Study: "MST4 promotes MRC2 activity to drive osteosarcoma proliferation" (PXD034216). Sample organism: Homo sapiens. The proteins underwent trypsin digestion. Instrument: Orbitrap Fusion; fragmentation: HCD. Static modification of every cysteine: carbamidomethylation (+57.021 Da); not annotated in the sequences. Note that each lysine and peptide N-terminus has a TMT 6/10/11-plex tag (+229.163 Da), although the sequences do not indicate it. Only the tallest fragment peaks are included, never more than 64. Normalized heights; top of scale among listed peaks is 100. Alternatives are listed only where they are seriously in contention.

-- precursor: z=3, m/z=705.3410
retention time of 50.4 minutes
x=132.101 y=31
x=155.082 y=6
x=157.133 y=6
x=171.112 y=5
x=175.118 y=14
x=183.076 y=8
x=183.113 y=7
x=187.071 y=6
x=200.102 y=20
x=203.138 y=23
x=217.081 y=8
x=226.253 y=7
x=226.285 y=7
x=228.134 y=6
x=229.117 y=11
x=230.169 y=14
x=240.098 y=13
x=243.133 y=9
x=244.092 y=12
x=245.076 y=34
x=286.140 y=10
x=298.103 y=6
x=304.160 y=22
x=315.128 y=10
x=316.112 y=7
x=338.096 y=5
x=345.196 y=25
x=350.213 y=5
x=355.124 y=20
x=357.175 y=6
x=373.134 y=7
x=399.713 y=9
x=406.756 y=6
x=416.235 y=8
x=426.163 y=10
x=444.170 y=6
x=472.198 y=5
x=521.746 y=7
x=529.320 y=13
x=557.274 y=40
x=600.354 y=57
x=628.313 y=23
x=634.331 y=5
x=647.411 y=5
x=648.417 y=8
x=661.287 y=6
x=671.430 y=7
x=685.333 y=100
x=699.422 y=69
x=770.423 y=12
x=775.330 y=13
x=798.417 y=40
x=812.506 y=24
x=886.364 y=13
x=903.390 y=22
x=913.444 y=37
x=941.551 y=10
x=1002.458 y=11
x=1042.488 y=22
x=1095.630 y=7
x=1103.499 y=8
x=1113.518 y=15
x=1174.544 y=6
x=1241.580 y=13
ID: DPDAGIDEAQVEQDAQAL
Confidence in the match: 99%
Could also be: none
PTMs: only the fixed ones
Elemental formula: C85[13C]4H141N22[15N]O36
Monoisotopic mass: 2113.0014 Da
Bonds covered: 11 of 17
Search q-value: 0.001
Protein: Annexin A5 (ANXA5, P08758)
Position in protein: 162-179
Measured neutral mass: 2113.001 Da
Specificity: one end was not made by the enzyme
Peaks accounted for:
y(1): 132.101
y(2): 203.138
cleaved tag: 230.169
int DAG: 244.092
int GID: 286.140
int DEA-H2O: 298.103
int QDA: 315.128
int DEA: 316.112
b(1): 345.196
int EQD-H2O: 355.124
int QVE: 357.175
int EQD: 373.134
int DEAQ: 444.170
b(3): 557.274
b(4): 628.313
b(5): 685.333
a(6): 770.423
b(6): 798.417
b(7): 913.444
b(8): 1042.488
b(9): 1113.518
b(10): 1241.580